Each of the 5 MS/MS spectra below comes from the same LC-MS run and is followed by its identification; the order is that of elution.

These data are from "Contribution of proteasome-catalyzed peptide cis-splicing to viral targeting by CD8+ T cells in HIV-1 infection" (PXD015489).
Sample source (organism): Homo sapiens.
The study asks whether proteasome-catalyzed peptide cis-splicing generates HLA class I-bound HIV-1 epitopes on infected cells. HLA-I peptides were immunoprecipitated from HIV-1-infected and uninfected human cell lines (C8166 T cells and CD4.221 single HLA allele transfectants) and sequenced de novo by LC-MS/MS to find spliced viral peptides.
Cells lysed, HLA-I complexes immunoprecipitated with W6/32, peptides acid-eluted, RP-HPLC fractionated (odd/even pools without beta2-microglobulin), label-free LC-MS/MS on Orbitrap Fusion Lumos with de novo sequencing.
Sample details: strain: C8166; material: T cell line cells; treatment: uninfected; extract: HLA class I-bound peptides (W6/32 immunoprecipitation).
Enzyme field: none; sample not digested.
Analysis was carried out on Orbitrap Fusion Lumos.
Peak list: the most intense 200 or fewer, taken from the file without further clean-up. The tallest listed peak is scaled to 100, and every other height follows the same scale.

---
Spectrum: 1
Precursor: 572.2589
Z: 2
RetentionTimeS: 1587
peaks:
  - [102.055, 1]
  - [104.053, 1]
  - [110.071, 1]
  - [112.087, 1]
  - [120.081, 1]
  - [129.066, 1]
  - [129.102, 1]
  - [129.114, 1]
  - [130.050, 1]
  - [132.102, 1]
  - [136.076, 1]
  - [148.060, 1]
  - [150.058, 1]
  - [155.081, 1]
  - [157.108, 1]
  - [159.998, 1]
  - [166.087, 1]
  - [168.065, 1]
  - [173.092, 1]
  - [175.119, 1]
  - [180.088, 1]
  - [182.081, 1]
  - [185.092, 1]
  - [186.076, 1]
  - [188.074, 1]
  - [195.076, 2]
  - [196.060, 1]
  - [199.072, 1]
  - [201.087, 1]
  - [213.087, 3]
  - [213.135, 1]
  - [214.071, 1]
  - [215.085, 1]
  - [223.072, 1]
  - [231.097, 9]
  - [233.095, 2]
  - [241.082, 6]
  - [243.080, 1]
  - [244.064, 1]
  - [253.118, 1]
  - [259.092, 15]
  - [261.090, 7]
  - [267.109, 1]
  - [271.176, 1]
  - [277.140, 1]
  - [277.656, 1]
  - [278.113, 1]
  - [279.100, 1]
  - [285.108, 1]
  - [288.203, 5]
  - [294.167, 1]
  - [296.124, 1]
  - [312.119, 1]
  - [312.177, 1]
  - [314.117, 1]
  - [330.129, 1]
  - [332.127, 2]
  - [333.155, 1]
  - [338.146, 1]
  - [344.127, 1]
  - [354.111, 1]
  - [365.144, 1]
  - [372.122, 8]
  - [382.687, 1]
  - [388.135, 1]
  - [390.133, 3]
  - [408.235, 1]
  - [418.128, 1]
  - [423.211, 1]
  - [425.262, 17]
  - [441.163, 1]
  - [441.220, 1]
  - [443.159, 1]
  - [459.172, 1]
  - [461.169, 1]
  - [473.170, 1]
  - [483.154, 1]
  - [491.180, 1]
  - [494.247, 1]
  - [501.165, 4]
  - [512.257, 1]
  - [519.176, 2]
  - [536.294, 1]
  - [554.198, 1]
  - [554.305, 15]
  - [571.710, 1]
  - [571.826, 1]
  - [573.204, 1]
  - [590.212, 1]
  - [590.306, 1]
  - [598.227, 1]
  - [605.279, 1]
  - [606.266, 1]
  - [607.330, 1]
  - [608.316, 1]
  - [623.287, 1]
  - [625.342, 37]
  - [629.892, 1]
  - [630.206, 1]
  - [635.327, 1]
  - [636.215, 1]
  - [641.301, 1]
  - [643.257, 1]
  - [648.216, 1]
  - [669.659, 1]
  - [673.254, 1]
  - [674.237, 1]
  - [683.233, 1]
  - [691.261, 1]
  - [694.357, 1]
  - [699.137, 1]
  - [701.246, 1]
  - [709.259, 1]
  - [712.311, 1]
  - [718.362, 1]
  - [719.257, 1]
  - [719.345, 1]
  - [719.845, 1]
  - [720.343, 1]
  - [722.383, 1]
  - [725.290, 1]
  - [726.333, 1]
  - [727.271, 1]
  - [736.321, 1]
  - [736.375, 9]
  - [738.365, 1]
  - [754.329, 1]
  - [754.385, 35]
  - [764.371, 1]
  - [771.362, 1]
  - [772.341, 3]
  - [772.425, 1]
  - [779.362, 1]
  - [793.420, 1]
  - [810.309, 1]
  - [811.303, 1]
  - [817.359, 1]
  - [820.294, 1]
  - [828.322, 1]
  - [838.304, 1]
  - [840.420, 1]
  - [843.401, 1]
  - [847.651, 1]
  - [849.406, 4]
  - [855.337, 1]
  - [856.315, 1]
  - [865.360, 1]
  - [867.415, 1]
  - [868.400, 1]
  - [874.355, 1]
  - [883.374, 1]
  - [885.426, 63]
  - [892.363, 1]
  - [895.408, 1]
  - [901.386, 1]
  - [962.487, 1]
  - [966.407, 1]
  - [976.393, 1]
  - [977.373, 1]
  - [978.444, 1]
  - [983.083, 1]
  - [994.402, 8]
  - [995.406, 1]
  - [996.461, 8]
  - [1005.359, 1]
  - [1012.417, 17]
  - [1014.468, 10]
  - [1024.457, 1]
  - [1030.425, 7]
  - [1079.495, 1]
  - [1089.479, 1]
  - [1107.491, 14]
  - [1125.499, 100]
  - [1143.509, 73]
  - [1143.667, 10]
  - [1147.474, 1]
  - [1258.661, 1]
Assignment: EEMEAEHRL
Certainty: near certain
Molecular formula: C46H74N14O18S
From protein: DNA polymerase delta catalytic subunit (POLD1, P28340)
Observed mass: 1142.503 Da
Explained peaks: 102.06 (a1); 104.05 (imm(M)); 110.07 (imm(H)); 112.09 (imm(R-17)); 129.11 (imm(R)); 132.10 (y1); 173.09 (int(EA-28)); 201.09 (int(EA)); 231.10 (a2); 233.10 (int(EM-28)); 241.08 (b2-18); 243.08 (int(EM-18)); 259.09 (b2); 261.09 (int(EM)); 267.11 (int(EH)); 271.18 (y2-17); 277.66 (y4^2+); 288.20 (y2); 294.17 (int(HR)); 312.12 (int(EAE-18)); 314.12 (int(MEA-18)); 330.13 (int(EAE)); 332.13 (int(MEA)); 338.15 (int(AEH)); 372.12 (b3-18); 390.13 (b3); 408.24 (y3-17); 423.21 (int(EHR)); 425.26 (y3); 461.17 (int(EMEA)); 491.18 (a4); 494.25 (int(AEHR)); 501.17 (b4-18); 519.18 (b4); 536.29 (y4-18); 554.31 (y4); 590.21 (b5); 607.33 (y5-18); 608.32 (y5-17); 625.34 (y5); 691.26 (a6); 701.25 (b6-18); 719.26 (b6); 736.38 (y6-18); 754.39 (y6); 828.32 (a7); 838.30 (b7-18); 856.32 (b7); 867.42 (y7-18); 868.40 (y7-17); 885.43 (y7); 994.40 (b8-18); 995.41 (b8-18 13C); 996.46 (y8-18); 1012.42 (b8); 1014.47 (y8); 1143.51 (prec)

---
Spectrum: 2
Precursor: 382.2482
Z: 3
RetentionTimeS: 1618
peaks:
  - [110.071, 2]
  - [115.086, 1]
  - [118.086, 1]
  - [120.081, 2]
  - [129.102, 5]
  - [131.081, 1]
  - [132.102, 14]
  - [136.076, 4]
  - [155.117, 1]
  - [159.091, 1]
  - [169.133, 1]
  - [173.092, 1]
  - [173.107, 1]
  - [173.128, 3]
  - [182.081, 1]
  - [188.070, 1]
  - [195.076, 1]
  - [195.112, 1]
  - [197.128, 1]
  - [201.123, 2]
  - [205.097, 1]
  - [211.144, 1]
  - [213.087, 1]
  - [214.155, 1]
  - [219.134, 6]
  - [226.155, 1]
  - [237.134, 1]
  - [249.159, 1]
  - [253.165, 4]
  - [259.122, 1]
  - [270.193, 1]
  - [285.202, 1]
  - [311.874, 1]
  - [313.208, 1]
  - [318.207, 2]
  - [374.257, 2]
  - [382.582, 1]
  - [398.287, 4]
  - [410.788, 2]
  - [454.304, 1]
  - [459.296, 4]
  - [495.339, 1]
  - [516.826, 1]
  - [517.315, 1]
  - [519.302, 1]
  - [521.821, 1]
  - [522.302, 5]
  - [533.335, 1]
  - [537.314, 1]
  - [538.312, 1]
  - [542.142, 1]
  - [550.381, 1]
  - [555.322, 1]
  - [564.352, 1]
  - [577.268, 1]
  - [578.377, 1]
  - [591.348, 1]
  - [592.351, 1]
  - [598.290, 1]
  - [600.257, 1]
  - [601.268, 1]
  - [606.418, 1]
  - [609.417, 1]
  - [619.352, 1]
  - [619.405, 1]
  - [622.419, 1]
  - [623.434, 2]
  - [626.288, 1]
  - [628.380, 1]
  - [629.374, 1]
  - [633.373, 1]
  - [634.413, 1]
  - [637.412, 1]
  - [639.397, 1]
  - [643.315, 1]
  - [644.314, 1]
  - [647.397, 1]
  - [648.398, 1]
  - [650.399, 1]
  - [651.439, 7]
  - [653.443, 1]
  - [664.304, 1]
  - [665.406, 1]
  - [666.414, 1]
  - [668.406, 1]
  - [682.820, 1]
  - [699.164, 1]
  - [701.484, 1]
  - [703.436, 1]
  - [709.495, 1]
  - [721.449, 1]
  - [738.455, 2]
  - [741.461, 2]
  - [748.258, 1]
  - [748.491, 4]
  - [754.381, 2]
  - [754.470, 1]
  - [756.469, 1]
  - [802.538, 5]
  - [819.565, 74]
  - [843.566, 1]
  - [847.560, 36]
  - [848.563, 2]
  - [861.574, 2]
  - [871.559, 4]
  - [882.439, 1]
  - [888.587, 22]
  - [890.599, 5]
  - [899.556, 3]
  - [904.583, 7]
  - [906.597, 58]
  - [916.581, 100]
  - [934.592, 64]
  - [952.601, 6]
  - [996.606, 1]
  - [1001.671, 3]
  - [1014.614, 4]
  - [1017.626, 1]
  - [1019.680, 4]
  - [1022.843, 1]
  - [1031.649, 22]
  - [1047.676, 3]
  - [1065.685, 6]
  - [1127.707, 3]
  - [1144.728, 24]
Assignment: LRKPKFRSL
Certainty: very likely
Molecular formula: C53H93N17O11
From protein: DEP domain-containing protein 1A (DEPDC1, Q5TB30)
Observed mass: 1143.723 Da
Explained peaks: 120.08 (imm(F)); 132.10 (y1); 201.12 (y2-18); 219.13 (y2); 253.17 (b2-17); 270.19 (b2); 398.29 (b3); 495.34 (b4); 522.30 (y4); 623.43 (b5); 633.37 (y5-17); 650.40 (y5); 996.61 (b8-17); 1014.61 (y8-17); 1031.65 (y8); 1144.73 (prec)

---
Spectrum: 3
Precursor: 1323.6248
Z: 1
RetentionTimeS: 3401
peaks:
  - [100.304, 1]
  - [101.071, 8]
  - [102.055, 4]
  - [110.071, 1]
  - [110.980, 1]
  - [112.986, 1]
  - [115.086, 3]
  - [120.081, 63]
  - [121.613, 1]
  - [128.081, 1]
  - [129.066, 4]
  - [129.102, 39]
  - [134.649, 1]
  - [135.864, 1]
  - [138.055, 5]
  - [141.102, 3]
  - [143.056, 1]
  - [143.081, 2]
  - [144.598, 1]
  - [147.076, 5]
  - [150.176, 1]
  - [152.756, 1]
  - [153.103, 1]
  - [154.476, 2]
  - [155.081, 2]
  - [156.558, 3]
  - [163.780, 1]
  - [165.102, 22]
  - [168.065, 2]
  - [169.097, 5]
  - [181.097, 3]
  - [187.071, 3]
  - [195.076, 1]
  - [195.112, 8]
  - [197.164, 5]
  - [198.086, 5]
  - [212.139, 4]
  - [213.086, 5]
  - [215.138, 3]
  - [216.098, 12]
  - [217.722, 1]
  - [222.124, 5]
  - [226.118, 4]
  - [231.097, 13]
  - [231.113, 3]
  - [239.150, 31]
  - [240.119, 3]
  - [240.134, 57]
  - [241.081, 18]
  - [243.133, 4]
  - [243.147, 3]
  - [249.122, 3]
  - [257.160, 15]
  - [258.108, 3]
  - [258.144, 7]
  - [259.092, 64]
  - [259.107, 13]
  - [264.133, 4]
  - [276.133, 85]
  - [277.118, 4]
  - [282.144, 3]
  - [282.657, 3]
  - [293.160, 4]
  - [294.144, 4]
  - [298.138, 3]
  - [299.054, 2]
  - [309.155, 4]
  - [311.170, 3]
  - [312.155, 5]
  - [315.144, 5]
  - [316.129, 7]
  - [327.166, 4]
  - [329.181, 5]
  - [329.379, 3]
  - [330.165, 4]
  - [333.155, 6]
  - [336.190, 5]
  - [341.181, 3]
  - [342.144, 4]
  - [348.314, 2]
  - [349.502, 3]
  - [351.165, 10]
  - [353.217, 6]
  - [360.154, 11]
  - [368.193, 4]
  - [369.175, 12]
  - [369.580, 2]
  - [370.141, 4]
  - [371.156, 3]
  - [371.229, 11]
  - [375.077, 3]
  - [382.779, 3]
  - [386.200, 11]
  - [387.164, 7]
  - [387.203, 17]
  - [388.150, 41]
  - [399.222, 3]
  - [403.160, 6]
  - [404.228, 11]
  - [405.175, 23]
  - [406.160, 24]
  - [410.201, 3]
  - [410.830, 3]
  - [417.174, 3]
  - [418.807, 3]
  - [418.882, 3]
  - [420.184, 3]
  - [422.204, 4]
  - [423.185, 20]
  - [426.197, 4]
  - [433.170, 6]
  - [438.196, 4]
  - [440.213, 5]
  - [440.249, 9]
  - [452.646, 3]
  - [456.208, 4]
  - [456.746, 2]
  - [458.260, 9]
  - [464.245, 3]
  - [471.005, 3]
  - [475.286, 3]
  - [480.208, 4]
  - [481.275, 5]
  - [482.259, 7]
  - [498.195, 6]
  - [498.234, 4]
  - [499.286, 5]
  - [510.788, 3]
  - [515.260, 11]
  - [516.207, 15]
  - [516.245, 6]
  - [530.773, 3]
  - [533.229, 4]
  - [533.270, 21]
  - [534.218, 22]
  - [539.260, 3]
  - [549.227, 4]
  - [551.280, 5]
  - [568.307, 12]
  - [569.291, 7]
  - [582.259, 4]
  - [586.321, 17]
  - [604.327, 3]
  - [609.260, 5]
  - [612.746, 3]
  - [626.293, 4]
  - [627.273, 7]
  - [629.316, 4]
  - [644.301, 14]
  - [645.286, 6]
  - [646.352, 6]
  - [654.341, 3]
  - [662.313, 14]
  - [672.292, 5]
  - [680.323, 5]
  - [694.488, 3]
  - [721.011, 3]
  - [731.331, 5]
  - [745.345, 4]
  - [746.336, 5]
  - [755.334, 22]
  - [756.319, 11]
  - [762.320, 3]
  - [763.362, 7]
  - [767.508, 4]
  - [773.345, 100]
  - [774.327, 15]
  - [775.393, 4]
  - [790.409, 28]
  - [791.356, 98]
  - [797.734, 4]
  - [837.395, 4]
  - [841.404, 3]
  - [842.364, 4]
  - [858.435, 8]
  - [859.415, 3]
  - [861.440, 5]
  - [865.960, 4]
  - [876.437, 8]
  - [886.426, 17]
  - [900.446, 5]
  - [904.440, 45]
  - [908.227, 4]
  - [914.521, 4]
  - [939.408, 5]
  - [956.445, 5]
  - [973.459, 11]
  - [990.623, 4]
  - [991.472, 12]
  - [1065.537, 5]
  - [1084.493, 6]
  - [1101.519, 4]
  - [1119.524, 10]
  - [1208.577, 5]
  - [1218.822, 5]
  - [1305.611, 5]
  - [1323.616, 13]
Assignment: EEFQKELSQW
Certainty: near certain
Molecular formula: C60H86N14O20
From protein: Tuftelin-interacting protein 11 (TFIP11, Q9UBB9)
Observed mass: 1322.618 Da
Explained peaks: 101.07 (imm(Q)); 102.06 (a1); 120.08 (imm(F)); 198.09 (int(SQ-18)); 215.14 (int(EL-28)); 216.10 (int(SQ)); 231.10 (a2); 240.13 (int(KE-18)); 243.13 (int(EL)); 249.12 (int(EF-28)); 257.16 (int(QK)); 258.14 (int(KE)); 259.09 (b2); 259.11 (int(EF-18)); 276.13 (int(FQ)); 277.12 (int(EF)); 311.17 (int(LSQ-18)); 312.16 (int(ELS-18)); 315.14 (y2-18); 329.18 (int(LSQ)); 330.17 (int(ELS)); 333.16 (y2); 353.22 (int(KEL-18)); 368.19 (int(QKE-18)); 371.23 (int(KEL)); 386.20 (int(QKE)); 387.16 (int(EFQ-18)); 404.23 (int(FQK)); 405.18 (int(EFQ)); 406.16 (b3); 420.18 (y3); 458.26 (int(KELS)); 499.29 (int(QKEL)); 515.26 (y4-18); 533.27 (y4); 534.22 (b4); 644.30 (b5-18); 645.29 (b5-17); 662.31 (b5); 763.36 (a6); 773.35 (b6-18); 774.33 (b6-17); 790.41 (y6); 791.36 (b6); 886.43 (b7-18); 904.44 (b7); 973.46 (b8-18); 991.47 (b8); 1065.54 (y8); 1101.52 (b9-18); 1119.52 (b9); 1305.61 (prec-18); 1323.62 (prec)

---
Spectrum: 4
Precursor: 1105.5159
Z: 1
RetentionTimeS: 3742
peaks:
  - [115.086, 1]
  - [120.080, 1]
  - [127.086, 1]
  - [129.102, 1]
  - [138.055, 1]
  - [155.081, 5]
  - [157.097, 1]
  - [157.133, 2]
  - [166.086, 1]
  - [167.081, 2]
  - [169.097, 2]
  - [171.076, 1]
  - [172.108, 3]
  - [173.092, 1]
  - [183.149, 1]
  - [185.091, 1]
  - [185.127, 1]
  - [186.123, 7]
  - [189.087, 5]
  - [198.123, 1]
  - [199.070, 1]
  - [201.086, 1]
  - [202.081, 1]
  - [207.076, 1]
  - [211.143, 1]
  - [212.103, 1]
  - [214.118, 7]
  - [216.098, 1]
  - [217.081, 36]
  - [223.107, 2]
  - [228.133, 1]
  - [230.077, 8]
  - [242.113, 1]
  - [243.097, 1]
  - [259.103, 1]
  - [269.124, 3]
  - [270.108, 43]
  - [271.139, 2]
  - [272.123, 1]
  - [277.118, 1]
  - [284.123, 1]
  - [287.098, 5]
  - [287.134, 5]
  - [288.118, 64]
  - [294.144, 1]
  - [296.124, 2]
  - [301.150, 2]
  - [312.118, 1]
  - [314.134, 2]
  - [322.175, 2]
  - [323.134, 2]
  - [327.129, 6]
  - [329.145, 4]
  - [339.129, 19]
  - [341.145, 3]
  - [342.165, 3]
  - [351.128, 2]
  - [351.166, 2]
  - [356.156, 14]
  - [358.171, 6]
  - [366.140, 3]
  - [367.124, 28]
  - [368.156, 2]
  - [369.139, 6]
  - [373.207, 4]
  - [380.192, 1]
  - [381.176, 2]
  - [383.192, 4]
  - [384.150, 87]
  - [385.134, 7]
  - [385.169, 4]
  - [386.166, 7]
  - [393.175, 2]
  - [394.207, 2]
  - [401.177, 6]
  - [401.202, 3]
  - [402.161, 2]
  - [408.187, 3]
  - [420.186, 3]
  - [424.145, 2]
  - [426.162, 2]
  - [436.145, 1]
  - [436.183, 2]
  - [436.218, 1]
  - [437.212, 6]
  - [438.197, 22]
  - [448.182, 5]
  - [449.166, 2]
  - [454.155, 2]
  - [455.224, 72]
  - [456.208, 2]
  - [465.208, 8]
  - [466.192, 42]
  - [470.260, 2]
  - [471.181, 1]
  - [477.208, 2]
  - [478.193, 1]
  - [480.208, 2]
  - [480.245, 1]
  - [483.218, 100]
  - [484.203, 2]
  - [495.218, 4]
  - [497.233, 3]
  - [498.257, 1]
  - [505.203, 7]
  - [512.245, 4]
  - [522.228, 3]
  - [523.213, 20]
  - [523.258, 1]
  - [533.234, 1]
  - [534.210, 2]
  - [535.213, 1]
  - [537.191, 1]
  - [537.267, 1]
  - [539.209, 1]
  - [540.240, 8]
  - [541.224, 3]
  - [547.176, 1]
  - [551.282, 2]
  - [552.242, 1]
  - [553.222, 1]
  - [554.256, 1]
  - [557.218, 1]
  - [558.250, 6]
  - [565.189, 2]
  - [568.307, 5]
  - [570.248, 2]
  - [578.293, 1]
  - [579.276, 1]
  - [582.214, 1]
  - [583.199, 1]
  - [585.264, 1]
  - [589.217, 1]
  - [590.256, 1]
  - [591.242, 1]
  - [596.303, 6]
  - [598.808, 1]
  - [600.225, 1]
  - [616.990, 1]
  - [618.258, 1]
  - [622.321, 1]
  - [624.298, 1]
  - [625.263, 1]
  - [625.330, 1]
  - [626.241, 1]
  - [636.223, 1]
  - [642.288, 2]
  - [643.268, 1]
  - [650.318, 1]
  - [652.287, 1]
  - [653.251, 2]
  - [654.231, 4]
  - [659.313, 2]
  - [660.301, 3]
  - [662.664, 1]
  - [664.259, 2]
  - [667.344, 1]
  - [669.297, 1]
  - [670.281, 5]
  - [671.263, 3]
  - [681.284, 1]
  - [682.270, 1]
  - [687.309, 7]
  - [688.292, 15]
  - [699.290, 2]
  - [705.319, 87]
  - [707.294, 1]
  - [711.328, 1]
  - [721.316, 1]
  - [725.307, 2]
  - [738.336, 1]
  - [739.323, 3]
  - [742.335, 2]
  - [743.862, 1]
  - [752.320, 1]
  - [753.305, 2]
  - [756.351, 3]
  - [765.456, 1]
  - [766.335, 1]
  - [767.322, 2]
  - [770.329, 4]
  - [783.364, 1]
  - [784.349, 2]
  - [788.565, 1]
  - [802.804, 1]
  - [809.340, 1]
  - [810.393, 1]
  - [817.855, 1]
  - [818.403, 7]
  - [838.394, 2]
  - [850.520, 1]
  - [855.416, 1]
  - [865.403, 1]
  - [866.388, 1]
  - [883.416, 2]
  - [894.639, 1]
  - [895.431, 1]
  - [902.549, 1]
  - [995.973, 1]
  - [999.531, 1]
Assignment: SEALPGDNVGF
Certainty: near certain
Molecular formula: C48H72N12O18
Observed mass: 1104.509 Da
Explained peaks: 120.08 (imm(F)); 166.09 (y1); 189.09 (a2); 217.08 (b2); 223.11 (y2); 270.11 (int(PGD)); 271.14 (int(NVG)); 287.10 (int(GDN)); 288.12 (b3); 322.18 (y3); 329.15 (int(DNV)); 373.21 (a4); 383.19 (int(LPGD)); 384.15 (int(PGDN)); 386.17 (int(GDNV)); 401.20 (b4); 436.22 (y4); 470.26 (a5); 480.25 (b5-18); 483.22 (int(PGDNV)); 498.26 (b5); 533.23 (y5-18); 537.27 (b6-18); 540.24 (int(PGDNVG)); 590.26 (y6-18); 591.24 (y6-17); 652.29 (b7-18); 687.31 (y7-18); 688.29 (y7-17); 705.32 (y7); 756.35 (a8); 766.34 (b8-18); 767.32 (b8-17); 784.35 (b8); 818.40 (y8); 855.42 (a9); 865.40 (b9-18); 866.39 (b9-17); 883.42 (b9)

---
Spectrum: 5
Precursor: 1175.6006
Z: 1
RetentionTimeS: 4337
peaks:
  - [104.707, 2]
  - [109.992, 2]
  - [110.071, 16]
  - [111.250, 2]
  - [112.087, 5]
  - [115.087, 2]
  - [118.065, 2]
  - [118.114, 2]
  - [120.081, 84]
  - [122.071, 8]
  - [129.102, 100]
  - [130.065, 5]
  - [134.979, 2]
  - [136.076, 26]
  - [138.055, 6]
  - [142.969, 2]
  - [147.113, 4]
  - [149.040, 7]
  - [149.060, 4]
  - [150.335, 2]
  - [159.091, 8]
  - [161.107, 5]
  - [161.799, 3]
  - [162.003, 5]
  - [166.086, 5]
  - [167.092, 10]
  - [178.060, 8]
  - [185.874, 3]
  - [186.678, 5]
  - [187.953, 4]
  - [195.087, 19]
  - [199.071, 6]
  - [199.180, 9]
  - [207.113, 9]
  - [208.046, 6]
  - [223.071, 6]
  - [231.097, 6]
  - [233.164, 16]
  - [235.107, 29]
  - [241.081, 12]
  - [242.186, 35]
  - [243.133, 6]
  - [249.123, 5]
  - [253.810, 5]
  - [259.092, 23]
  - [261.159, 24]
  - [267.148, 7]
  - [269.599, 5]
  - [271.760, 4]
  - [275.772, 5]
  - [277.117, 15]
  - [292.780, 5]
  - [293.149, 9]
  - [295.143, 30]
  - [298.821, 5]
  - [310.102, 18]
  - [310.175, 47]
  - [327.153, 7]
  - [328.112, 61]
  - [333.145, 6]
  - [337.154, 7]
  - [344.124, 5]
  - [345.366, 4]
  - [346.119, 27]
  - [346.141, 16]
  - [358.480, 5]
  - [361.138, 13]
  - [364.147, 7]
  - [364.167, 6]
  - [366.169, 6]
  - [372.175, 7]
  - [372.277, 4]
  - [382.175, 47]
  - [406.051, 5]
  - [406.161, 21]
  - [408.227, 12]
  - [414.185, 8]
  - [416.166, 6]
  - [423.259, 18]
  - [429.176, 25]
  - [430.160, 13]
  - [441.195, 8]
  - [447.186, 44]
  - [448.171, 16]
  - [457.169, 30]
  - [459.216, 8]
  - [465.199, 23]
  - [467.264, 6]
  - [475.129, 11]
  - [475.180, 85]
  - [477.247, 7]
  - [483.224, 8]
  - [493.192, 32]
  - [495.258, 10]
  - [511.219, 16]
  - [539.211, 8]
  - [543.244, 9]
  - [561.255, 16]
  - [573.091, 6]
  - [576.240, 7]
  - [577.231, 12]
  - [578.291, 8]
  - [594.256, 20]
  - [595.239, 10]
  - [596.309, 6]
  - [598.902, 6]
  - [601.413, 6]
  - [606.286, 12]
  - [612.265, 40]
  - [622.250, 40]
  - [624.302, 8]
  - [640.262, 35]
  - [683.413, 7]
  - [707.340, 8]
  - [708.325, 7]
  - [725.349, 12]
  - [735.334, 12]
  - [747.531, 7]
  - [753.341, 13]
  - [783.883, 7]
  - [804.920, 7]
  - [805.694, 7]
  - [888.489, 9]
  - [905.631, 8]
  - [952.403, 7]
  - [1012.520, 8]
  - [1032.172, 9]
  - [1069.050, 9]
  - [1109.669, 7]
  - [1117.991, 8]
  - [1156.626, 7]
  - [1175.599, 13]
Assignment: EESFFILKY
Certainty: near certain
Molecular formula: C58H82N10O16
From protein: Coatomer subunit beta' (COPB2, P35606)
Observed mass: 1174.593 Da
Explained peaks: 120.08 (imm(F)); 136.08 (imm(Y)); 231.10 (a2); 259.09 (b2); 310.18 (y2); 346.12 (b3); 346.14 (int(ESF-18)); 364.15 (int(ESF)); 364.17 (int(SFF-18)); 382.18 (int(SFF)); 408.23 (int(FFI)); 423.26 (y3); 465.20 (a4); 475.18 (b4-18); 493.19 (b4); 495.26 (int(SFFI)); 511.22 (int(ESFF)); 612.27 (a5); 622.25 (b5-18); 640.26 (b5); 683.41 (y5); 725.35 (a6); 735.33 (b6-18); 753.34 (b6); 1175.60 (prec)